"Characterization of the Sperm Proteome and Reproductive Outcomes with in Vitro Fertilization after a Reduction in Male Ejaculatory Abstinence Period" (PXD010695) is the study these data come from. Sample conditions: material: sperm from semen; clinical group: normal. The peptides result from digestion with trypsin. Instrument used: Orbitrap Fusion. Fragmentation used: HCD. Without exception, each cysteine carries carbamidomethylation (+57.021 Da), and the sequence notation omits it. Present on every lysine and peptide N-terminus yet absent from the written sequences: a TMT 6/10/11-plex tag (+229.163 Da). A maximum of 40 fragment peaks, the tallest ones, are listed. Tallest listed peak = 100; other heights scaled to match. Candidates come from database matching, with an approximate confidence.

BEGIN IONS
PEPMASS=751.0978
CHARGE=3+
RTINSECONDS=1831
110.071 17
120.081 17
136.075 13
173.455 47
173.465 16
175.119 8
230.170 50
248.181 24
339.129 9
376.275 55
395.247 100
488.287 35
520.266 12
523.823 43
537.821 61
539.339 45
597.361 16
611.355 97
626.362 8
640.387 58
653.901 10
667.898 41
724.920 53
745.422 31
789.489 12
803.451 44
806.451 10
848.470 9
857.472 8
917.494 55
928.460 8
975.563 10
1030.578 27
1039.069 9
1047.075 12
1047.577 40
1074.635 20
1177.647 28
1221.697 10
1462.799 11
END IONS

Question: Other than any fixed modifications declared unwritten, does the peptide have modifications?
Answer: No, there is none to report.

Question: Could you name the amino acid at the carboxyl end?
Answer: K (lysine).

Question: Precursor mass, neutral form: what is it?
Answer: The m/z less the proton mass (1.00728), all multiplied by 3, is 2250.272 Da.

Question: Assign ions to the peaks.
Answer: 120.081 immonium F | 136.075 immonium Y | 230.170 tag ion | 376.275 y1+ | 395.247 b3++ | 488.287 b4++ | 537.821 b5++ | 539.339 y2+ | 611.355 b6++ | 640.387 y3+ | 667.898 b7++ | 724.920 b8++ | 745.422 precursor-NH3+++ | 789.489 b3+ | 803.451 y4+ | 806.451 b9++ | 917.494 y5+ | 975.563 b4+ | 1030.578 y6+ | 1074.635 b5+ | 1177.647 y7+ | 1221.697 b6+ | 1462.799 y9+

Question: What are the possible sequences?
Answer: SKDWVFLNYTYK [confident, 99%]